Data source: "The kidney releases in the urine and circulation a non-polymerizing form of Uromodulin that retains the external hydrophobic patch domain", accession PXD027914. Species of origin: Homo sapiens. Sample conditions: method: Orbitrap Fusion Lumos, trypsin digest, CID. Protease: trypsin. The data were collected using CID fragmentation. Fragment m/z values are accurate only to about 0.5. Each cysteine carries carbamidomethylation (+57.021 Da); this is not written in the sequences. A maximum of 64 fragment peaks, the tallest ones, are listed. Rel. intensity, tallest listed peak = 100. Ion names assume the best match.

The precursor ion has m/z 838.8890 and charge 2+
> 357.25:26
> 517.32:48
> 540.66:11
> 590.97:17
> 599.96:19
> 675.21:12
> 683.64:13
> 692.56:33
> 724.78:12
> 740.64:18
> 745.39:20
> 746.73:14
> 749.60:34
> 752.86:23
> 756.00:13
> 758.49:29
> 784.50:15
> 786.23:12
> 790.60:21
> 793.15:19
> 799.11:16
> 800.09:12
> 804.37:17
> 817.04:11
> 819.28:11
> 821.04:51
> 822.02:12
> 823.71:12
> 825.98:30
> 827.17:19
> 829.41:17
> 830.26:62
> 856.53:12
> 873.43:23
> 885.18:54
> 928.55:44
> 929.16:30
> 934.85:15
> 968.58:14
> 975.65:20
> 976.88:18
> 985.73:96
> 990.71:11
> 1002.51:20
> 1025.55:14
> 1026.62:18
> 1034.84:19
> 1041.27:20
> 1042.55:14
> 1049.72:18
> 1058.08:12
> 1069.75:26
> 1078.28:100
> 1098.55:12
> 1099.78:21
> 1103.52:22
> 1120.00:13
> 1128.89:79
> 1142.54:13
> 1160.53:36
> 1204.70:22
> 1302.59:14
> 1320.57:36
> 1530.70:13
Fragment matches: 357.25 y3 +PLK; 517.32 y4 +C; 745.39 y6 +DL; 873.43 y7 +Q; 1002.51 y8 +E; 1103.52 y9 +T; 1204.70 y10 +T; 724.78 y12++ +N[Deamidated]E; 675.21 b6; 804.37 b7 +E; 1160.53 b10 +QDL; 1320.57 b11 +C; 1530.70 b13 +PL; 1142.54 b10-H2O; 1302.59 b11-H2O; 830.26 parent-H2O++
Peptide: DLN[Deamidated]ETTEQDLCPLK (prob. 0.95)
Chemical formula: C69H113N17O29S; Theoretical neutral mass: 1675.7611 Da; Error: +1.4 ppm; Intensity explained: 25%; Bonds covered: 9 of 13; Protein's organism: Homo sapiens